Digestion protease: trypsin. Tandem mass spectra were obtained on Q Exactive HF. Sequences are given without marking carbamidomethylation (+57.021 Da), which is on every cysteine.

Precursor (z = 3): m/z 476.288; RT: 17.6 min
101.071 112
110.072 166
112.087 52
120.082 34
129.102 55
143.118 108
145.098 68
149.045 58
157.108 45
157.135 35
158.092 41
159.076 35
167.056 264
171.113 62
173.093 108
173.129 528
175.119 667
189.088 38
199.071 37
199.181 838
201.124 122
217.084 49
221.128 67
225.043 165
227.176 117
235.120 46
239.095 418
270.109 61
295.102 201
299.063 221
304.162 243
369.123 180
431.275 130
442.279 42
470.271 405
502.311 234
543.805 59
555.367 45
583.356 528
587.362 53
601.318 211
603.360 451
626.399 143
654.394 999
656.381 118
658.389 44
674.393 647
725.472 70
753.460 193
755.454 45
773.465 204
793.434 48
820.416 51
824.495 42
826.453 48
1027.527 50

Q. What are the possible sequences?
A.
* RALELAVATAQKR (confidence 0.99)

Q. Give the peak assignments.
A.
175.119  y1
431.275  y3
502.311  y4
603.360  y5
674.393  y6
773.465  y7
470.271  b4
583.356  b5
654.394  b6
753.460  b7
824.495  b8
157.108  y1-H2O
158.092  y1-NH3
656.381  y6-H2O
755.454  y7-H2O
442.279  a4
626.399  a6
725.472  a7
143.118  int AV-CO
145.098  int AT-CO
171.113  int AV
173.093  int AT
101.071  immonium Q
112.087  immonium R-NH3

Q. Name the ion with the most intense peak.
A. At m/z 654.394 the ion is b6, which denotes the first 6 residues (RALELA), charge 1+.